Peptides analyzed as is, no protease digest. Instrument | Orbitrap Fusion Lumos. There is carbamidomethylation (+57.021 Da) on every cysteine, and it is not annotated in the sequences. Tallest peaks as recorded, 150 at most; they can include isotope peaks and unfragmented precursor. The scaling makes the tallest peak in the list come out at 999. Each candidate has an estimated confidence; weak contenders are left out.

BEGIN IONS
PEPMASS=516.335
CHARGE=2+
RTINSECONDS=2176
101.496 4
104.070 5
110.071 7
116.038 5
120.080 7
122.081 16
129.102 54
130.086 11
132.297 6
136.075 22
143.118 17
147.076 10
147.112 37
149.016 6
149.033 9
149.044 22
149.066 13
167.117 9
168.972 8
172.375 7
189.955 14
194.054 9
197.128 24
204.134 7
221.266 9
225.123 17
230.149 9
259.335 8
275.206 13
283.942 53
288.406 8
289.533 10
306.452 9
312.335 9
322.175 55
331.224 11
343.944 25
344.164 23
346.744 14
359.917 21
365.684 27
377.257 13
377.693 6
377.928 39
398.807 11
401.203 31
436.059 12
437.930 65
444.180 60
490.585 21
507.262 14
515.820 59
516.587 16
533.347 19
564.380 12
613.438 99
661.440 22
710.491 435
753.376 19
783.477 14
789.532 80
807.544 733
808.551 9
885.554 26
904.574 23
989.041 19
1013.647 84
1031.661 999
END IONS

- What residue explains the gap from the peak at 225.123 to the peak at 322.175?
  Between the peaks lies a gap of 97.052, matching proline (P), for which the residue mass is 97.053.

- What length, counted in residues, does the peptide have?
  9 residues long.

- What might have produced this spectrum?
  (pyro)-QLPPPIKKK
Certainty: high

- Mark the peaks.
  1031.66,parent+
807.54,y_7+
710.49,y_6+
613.44,y_5+
322.18,b_3+
129.10,y_1-H2O+
147.11,y_1+
885.55,b_8+
197.13,a_2+
661.44,int(PPPIKK)
533.35,int(PPPIK)
225.12,b_2+
275.21,y_2+
130.09,y_1-NH3+
808.55,y_7+ isotope

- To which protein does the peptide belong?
  U3 small nucleolar RNA-associated protein 4 homolog (UTP4, Q969X6), residues 674 to 682.

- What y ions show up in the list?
  y1, y2, y5, y6 and y7.

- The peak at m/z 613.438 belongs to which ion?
  Peak at m/z 613.438, assigned y_5+: the last 5 residues (PIKKK), charge 1+.